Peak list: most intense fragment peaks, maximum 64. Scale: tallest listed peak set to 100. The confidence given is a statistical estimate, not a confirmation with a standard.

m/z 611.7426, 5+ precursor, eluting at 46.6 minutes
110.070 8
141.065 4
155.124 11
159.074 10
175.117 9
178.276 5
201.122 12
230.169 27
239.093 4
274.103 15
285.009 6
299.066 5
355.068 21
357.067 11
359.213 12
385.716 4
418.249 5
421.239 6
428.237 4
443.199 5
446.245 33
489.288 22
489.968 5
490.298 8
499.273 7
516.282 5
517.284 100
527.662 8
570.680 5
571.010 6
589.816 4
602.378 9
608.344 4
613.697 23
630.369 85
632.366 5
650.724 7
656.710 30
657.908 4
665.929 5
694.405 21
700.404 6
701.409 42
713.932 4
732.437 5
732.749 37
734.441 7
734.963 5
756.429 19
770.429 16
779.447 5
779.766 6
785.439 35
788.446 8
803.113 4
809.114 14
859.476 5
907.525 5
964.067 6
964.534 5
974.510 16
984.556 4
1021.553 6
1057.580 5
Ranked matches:
1) (tmt)-ESALASADLEEEIHQK(tmt)QGQK(tmt)R (confident, 99%)
Modifications: a TMT 6/10/11-plex tag on the N-terminus, a TMT 6/10/11-plex tag on K16 and a TMT 6/10/11-plex tag on K20 | Molecular formula: C122[13C]12H223N34[15N]3O43 | Calculated mass: 3053.6714 Da | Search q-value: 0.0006 | Source protein: RNA-binding protein 34 (RBM34, P42696) | Position in protein: 123-143 | Taxon: Homo sapiens | Observed mass: 3053.677 Da
Fragment annotation:
175.117  y_1
665.929  y_7++
734.441  y_8++
489.968  y_8+++
527.662  y_9+++
570.680  y_10+++
613.697  y_11+++
984.556  y_12++
656.710  y_12+++
694.405  y_13+++
732.749  y_14+++
756.429  y_15+++
785.439  y_16+++
809.114  y_17+++
359.213  b_1
446.245  b_2
517.284  b_3
630.369  b_4
701.409  b_5
788.446  b_6
859.476  b_7
974.510  b_8
428.237  b_2-H2O
499.273  b_3-H2O
770.429  b_6-H2O
418.249  a_2
489.288  a_3
602.378  a_4
608.344  p-NH3^5
274.103  internal SAD
110.070  Imm-H
230.169  intact tag
490.298  y_8+++ 13C
571.010  y_10+++ 13C

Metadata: The study's record names Homo sapiens and Rattus norvegicus. For digestion, Arg-C was used. Fragmentation: HCD; instrument: Orbitrap Fusion Lumos.